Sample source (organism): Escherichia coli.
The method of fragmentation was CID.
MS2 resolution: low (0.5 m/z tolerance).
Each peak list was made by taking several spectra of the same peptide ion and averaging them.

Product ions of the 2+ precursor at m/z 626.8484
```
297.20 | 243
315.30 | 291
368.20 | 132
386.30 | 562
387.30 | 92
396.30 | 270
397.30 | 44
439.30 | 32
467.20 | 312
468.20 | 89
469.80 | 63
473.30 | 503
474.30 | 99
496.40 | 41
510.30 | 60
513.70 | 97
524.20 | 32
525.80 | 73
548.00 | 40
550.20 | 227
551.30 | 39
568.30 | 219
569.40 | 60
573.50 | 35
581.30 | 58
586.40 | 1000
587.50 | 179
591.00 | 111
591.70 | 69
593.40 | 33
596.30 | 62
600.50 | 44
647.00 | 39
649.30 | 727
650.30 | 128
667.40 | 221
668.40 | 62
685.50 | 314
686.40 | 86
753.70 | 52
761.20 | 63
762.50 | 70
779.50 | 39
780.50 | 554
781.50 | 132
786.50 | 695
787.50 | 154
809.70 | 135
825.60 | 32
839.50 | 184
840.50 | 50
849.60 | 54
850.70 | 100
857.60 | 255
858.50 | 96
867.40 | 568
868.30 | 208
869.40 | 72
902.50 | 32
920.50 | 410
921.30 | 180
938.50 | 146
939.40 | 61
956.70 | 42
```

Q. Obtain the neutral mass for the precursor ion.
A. 1251.682 Da. Working: subtract the proton mass 1.00728 from the m/z, then multiply by 2.

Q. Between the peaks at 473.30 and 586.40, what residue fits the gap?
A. Spacing 113.10 -> leucine or isoleucine (L/I), residue mass 113.08.

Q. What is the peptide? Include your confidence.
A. Q(-17.03)GQVATVLSAPAK
Confidence in the match: confident, 99%
Alternative assignments: -

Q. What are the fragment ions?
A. b3 (297.20); y3 (315.30); a4 or y4-H2O (368.20); y4 (386.30); y4 M+1 (387.30); b4 (396.30); b4 M+1 (397.30); a5 (439.30); b5 (467.20); b5 M+1 (468.20); y5 (473.30); y5 M+1 (474.30); b6 (568.30); y6 (586.40); y6 M+1 (587.50); b7-H2O (649.30); b7-H2O M+1 (650.30); b7 (667.40); y7 (685.50); y7 M+1 (686.40); b8-H2O (762.50); b8 (780.50); b8 M+1 (781.50); y8 (786.50); y8 M+1 (787.50); a9 or y9-H2O (839.50); b9-H2O (849.60); y9 (857.60); y9 M+1 (858.50); b9 (867.40); b9 M+1 (868.30); b10-H2O (920.50); b10 (938.50); b10 M+1 (939.40); y10 (956.70)

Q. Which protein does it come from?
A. Bifunctional aspartokinase/homoserine dehydrogenase 1 (thrA, P00561), residues 30 to 42.

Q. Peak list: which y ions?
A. y3, y4, y5, y6, y7, y8, y9 and y10.

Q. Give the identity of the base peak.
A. The peak at m/z 586.40 is assigned to y6, which represents the last 6 residues (LSAPAK), charge 1+.